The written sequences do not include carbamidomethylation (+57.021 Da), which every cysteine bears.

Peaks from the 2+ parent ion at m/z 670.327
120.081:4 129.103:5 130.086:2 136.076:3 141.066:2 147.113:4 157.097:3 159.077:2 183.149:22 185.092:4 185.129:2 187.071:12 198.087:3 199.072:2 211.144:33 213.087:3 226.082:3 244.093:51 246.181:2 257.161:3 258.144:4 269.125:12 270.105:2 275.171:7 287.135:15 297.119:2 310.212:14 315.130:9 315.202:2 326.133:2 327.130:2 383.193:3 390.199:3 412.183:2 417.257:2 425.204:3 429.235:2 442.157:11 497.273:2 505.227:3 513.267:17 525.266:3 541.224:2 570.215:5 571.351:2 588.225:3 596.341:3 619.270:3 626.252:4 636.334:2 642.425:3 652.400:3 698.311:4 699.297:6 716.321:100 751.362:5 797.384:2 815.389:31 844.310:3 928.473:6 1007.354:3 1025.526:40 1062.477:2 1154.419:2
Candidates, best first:
* ADGAPIVPNDDQK - 0.99
Modified residues: none
Molecular formula: C56H90N16O22
Cleavages seen: 11 of 12
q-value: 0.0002
Protein: Altronate oxidoreductase (PBR_1060, D8DSU1)
Location: 418-430
Residues whose order the peaks leave open: A1-D2
Interpreted peaks: 716.32 -> y6 | 244.09 -> b3 | 1025.53 -> y9 | 211.14 -> internal PI | 815.39 -> y7 | 183.15 -> internal PI-28 | 513.27 -> y9^2+ | 287.14 -> a4 | 310.21 -> internal PIV | 187.07 -> b2 | 442.16 -> internal PNDD | 315.13 -> b4 | 275.17 -> y2 | 699.30 -> y6-17 | 928.47 -> y8 | 570.22 -> internal PNDDQ | 129.10 -> y1-18 | 698.31 -> y6-18 | 258.14 -> y2-17 | 147.11 -> y1 | 390.20 -> y3 | 525.27 -> b6 | 226.08 -> b3-18 | 619.27 -> y5 | 257.16 -> y2-18 | 505.23 -> y4 | 159.08 -> a2 | 297.12 -> b4-18 | 412.18 -> b5 | 497.27 -> a6 | 327.13 -> internal PND | 130.09 -> y1-17 | 797.38 -> y7-18 | 636.33 -> internal PIVPND

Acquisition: Sample organism: Segatella baroniae B14. Recorded for this sample: strain: B14; material: cells; medium: M2-B. Enzymatic digestion was performed using trypsin. Mass spectrometer Q Exactive HF, fragmentation HCD.